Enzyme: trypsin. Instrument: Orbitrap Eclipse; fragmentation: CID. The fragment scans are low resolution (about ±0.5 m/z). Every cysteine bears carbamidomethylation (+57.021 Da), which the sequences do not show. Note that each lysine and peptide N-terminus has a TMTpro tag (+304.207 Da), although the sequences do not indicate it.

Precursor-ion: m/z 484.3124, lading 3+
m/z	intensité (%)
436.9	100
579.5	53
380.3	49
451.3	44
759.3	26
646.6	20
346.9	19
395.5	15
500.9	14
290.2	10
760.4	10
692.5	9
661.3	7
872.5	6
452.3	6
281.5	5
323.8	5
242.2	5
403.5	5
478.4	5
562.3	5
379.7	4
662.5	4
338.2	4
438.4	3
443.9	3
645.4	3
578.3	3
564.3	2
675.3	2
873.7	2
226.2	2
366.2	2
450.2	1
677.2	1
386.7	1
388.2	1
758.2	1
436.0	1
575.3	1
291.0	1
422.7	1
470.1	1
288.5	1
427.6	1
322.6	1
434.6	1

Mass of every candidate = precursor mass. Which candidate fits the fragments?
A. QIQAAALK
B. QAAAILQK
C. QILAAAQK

Option B: QAAAILQK.

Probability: 98%
Fragment matches: [(290.2, "y2++"), (323.8, "b4++"), (346.9, "y3++"), (380.3, "b5++"), (403.5, "y4++"), (436.9, "b6++"), (451.3, "y1+"), (452.3, "y1+ iso1"), (478.4, "precursor-H2O+++"), (500.9, "b7++"), (579.5, "y2+"), (646.6, "b4+"), (692.5, "y3+"), (759.3, "b5+"), (760.4, "b5+ iso1"), (872.5, "b6+"), (873.7, "b6+ iso1")]